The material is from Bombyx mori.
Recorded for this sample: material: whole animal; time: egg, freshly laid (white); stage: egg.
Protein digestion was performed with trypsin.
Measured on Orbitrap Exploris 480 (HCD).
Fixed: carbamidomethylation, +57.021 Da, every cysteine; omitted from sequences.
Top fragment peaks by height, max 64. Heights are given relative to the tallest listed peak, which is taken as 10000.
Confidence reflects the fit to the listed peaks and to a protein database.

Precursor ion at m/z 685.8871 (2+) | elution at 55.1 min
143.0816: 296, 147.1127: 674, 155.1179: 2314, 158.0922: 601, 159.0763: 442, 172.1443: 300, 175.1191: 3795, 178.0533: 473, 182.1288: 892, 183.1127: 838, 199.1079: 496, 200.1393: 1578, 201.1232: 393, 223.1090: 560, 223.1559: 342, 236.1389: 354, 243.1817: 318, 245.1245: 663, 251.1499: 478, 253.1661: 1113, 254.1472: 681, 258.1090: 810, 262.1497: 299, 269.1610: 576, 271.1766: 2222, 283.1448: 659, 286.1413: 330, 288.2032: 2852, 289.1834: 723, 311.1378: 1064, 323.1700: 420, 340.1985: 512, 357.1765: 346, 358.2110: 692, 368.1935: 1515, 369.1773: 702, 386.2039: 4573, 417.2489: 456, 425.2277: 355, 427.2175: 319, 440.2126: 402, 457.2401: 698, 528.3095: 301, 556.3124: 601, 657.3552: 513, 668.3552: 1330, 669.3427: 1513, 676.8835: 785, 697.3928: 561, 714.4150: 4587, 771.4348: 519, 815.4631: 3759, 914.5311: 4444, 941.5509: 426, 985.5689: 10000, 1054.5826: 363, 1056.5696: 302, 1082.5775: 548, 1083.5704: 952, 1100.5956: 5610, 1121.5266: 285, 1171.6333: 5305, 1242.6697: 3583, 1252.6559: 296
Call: KAAN[+0.9840]AVTPTVELR (99%)
Formula: C59H103N17O20; Calculated mass: 1369.7565 Da; Mass error: +2.3 ppm; Bond coverage: 10 of 12; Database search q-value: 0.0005; Precursor neutral mass: 1369.760 Da; Order not fixed by the main ion series: P8-V10
Annotated peaks:
internal AA	143.0816
y1-17	158.0922
a2	172.1443
y1	175.1191
b2-18	182.1288
b2-17	183.1127
internal TP	199.1079
b2	200.1393
internal VT	201.1232
a3	243.1817
b3-18	253.1661
b3-17	254.1472
internal AAN[+0.9840]	258.1090
b3	271.1766
internal N[+0.9840]AV	286.1413
y2	288.2032
internal AN[+0.9840]AV	357.1765
a4	358.2110
b4-18	368.1935
b4-17	369.1773
b4	386.2039
y3	417.2489
internal PTVE	427.2175
b5-17	440.2126
b5	457.2401
b6	556.3124
b7	657.3552
p-18^2	676.8835
y6-17	697.3928
y6	714.4150
y7	815.4631
y8	914.5311
y9	985.5689
y10-18	1082.5775
b11	1083.5704
y10	1100.5956
y11	1171.6333
y12	1242.6697